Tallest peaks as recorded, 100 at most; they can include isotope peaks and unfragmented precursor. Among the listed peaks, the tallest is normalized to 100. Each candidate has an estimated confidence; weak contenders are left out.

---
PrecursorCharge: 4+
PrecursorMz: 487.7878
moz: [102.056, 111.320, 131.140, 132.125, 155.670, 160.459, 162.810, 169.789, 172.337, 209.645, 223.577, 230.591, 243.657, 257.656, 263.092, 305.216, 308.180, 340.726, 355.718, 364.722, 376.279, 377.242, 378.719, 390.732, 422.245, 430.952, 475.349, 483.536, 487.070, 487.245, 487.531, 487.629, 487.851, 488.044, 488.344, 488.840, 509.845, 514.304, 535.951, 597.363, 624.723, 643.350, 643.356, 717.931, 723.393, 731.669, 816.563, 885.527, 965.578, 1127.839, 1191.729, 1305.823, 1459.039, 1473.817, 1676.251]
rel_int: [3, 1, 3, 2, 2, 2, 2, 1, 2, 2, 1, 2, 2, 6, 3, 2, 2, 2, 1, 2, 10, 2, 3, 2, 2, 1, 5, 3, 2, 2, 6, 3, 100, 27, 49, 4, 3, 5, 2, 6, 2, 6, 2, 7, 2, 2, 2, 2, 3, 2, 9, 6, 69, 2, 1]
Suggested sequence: (+229.16)-FHLDPISGYITVK(+229.16)
Match probability: 90%
Modifications: a TMT 6/10/11-plex tag on the N-terminus and a TMT 6/10/11-plex tag on K13
Chemical formula: C87[13C]8H148N18[15N]2O23
Calculated mass: 1947.1235 Da
Cleavages seen: 4 of 12
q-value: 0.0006
Precursor neutral mass: 1947.122 Da
Peak labels: 376.279: y1+, 717.931: y11++, 257.656: b2++, 514.304: b2+, 475.349: y2+, 483.536: prec-NH3++++, 131.140: tag reporter, 1473.817: b11+, 377.242: b1+

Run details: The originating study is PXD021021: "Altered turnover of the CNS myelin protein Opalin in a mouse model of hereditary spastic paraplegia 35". Species of origin: Mus musculus. Sample conditions: material: brain myelin; mixed conditions: wild type and FA2H knockout at 6, 13 and 17 months. The digest was prepared with trypsin. The data come from LTQ Orbitrap Velos. Processing: isotope clusters collapsed and converted to charge 1; other peaks left as measured.